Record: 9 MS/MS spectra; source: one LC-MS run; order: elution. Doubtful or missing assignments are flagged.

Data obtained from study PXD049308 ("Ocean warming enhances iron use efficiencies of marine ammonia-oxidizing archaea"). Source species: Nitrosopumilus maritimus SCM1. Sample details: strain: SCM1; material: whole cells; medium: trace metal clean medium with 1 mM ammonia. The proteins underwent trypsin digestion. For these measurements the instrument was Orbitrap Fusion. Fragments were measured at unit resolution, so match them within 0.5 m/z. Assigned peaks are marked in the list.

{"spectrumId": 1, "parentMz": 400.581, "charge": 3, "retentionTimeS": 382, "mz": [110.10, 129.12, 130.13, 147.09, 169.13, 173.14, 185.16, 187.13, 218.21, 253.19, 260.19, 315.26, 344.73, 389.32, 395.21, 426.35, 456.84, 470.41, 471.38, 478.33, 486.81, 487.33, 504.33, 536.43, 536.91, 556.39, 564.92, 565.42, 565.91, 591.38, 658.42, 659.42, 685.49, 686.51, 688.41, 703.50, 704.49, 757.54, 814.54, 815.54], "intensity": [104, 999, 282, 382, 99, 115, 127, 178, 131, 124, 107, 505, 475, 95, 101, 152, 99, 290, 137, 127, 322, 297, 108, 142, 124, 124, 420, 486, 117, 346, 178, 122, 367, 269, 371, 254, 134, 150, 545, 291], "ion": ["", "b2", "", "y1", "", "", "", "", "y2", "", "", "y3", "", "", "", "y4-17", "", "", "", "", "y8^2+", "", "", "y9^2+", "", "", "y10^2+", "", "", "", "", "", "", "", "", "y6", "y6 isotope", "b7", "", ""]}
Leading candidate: AGVIRPYKPAK (99%)

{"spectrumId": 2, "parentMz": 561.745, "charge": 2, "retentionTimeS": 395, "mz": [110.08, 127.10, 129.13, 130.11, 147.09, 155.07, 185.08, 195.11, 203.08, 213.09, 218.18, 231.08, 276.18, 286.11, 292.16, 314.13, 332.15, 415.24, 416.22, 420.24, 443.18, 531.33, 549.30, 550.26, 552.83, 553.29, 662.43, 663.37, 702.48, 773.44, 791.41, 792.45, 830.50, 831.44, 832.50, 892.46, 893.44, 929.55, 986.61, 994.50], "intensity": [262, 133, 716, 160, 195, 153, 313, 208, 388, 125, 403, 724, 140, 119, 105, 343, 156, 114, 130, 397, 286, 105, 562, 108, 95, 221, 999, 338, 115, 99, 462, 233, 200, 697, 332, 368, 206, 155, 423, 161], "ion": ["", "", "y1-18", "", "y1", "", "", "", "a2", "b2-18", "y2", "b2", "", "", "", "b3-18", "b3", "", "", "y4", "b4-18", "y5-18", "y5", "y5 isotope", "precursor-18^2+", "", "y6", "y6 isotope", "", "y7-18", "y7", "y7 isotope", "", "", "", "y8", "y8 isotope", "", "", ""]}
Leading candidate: DDTELESDAK (99%)

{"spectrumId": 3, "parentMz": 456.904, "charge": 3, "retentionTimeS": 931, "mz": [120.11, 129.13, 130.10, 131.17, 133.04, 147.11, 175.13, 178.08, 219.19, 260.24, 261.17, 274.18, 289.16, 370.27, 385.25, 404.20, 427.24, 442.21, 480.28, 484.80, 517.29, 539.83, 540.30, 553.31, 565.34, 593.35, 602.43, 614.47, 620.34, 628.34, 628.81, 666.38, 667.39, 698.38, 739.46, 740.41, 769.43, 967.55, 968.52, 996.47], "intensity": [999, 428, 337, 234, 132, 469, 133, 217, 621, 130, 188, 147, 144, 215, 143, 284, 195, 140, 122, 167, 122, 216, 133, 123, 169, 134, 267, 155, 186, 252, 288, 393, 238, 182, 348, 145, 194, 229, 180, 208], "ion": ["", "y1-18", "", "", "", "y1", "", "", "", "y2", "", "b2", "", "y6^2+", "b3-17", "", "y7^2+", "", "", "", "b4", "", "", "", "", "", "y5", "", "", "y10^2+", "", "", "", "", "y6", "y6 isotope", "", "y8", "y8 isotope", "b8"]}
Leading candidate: IC[Carbamidomethyl]QDIHDNLLK (99%)

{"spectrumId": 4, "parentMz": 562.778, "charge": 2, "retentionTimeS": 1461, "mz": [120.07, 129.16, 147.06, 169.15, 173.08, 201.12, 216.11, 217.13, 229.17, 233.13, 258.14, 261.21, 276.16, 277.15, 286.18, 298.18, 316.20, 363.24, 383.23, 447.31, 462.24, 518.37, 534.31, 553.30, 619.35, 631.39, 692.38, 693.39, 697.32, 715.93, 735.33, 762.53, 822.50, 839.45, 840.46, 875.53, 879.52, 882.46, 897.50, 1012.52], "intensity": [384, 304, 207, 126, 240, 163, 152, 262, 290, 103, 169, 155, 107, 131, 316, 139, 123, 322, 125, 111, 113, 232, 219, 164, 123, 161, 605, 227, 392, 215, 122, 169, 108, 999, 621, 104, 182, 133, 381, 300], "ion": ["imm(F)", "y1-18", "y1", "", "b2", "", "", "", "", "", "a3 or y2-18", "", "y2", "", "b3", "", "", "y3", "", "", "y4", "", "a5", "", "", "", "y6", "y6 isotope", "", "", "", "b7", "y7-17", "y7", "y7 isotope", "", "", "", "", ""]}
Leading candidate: DGLFETVSEK (99%)

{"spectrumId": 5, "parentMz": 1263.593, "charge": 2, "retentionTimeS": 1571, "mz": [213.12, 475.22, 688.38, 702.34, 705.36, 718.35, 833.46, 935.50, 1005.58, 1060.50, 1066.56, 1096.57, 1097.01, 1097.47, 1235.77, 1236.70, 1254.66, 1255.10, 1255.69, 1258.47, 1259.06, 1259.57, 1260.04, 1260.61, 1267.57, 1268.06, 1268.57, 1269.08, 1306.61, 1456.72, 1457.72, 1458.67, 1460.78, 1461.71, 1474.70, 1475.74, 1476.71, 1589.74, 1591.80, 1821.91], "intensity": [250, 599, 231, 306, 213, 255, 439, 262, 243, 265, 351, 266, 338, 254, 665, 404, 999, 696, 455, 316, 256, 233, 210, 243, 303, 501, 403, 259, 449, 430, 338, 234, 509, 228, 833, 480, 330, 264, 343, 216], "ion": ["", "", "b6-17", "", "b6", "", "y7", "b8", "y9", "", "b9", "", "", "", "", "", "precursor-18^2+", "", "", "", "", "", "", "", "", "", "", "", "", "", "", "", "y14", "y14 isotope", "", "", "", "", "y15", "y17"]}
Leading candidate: SIETHHTEMPSAEAGDNIGFNLR (60%)

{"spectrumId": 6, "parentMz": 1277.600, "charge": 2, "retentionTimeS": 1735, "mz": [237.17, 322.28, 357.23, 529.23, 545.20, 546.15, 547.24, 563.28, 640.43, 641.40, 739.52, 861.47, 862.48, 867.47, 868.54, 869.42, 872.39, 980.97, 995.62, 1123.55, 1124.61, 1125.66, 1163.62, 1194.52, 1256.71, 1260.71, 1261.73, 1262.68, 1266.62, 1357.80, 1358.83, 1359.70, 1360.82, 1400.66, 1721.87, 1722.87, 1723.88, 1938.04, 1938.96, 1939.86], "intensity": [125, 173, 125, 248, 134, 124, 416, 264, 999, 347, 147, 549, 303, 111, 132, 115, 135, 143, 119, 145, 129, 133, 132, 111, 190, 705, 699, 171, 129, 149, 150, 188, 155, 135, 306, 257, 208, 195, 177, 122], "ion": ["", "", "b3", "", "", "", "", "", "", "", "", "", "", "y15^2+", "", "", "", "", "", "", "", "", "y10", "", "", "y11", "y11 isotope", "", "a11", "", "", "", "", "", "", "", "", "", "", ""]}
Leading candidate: VEQEYTADETQPPEQSIDFISK (60%)

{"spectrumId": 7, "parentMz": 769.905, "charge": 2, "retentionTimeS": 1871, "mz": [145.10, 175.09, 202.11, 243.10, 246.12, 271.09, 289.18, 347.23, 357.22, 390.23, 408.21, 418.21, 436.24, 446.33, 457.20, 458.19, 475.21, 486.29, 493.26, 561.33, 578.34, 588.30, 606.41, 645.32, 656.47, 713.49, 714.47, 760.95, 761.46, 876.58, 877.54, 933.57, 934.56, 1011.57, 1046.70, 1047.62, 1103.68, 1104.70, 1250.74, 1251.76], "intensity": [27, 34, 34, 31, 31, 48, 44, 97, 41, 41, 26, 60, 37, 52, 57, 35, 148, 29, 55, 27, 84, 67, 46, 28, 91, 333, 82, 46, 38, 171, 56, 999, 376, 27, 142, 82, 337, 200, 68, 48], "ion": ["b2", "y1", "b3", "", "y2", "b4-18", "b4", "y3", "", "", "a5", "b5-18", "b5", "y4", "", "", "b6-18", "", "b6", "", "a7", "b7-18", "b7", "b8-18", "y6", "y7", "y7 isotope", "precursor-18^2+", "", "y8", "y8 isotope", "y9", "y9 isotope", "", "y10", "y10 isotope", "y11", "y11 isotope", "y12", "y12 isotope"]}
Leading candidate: SGGSFGIGYGPIVTAR (99%)

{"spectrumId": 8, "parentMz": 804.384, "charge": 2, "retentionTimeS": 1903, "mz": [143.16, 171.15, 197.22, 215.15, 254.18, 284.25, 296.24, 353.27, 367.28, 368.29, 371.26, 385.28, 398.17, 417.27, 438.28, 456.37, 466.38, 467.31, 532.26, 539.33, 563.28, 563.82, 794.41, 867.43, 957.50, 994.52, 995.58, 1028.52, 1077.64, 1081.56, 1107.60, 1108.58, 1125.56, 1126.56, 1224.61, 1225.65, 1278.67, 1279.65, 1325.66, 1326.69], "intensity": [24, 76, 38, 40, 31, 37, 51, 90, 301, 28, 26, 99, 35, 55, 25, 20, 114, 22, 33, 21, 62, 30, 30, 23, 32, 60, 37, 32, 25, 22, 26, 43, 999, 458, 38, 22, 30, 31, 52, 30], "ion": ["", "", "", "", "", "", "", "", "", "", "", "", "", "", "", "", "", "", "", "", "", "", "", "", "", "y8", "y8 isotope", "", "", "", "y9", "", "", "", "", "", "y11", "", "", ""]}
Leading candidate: NSQGNIFNESGVWR (60%)

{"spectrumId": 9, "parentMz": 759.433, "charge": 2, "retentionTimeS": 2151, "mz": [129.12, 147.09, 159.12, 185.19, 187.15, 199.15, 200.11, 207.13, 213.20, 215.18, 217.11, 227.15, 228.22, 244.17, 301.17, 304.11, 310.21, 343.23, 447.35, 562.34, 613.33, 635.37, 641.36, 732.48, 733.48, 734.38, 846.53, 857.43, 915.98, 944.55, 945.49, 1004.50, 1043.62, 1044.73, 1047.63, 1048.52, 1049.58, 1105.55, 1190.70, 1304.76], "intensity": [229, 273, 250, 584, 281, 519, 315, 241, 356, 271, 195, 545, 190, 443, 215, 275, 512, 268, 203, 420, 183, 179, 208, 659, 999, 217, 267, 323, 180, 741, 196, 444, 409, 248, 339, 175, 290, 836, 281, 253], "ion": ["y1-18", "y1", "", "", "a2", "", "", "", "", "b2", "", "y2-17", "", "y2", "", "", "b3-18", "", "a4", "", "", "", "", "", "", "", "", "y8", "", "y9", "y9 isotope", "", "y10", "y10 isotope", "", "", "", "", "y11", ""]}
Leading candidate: LTLFVSNGTEVIPK (98%)